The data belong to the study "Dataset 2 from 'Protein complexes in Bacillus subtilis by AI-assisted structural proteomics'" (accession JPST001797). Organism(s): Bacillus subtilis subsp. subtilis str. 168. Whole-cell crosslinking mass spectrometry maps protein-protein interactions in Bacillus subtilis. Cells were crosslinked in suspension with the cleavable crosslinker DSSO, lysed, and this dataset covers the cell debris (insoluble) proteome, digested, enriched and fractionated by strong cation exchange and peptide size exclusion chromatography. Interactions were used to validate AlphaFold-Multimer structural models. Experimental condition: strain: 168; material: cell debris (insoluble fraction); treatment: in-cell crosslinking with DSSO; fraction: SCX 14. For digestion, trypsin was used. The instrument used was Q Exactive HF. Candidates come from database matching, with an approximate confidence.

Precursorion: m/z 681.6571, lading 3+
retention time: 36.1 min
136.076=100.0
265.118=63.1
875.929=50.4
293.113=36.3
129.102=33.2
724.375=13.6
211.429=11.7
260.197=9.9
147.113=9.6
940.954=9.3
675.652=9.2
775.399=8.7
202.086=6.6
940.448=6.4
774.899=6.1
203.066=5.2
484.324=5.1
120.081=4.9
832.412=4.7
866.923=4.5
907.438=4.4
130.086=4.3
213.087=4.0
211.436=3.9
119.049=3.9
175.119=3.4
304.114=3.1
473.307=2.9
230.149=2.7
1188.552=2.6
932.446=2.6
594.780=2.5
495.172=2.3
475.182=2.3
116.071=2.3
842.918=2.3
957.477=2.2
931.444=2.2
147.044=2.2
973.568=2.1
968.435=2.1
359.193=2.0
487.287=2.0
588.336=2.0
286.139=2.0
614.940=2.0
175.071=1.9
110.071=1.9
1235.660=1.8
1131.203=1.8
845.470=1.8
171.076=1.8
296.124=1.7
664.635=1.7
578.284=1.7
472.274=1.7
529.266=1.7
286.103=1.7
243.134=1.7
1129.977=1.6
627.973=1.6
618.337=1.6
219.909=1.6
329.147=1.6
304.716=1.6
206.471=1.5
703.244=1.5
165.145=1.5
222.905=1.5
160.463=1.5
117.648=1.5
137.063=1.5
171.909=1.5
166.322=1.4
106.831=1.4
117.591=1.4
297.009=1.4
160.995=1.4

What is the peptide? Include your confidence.
YESDTPDFDKEKDNVLK, near certain

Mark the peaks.
  136.076 immonium Y
  265.118 a2
  875.929 y15^2+
  293.113 b2
  129.102 y1-H2O
  724.375 y12^2+
  260.197 y2
  147.113 y1
  940.954 y16^2+ M+1
  675.652 precursor-H2O^3+
  775.399 y13^2+ M+1
  940.448 y16^2+
  774.899 y13^2+
  203.066 int(SD)
  120.081 immonium F
  832.412 y14^2+
  866.923 y15-H2O^2+
  130.086 y1-NH3
  213.087 int(PD)
  304.114 int(SDT)
  473.307 y4
  495.172 b4
  475.182 int(PDFD)
  931.444 y16-H2O^2+
  973.568 y8
  487.287 y8^2+
  588.336 y5
  175.071 int(SD-CO)
  1235.660 y10
  845.470 y7
  286.103 int(SDT-H2O)
  618.337 y10^2+
  329.147 int(DNV)

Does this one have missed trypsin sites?
After K10 and K12; 2 in total.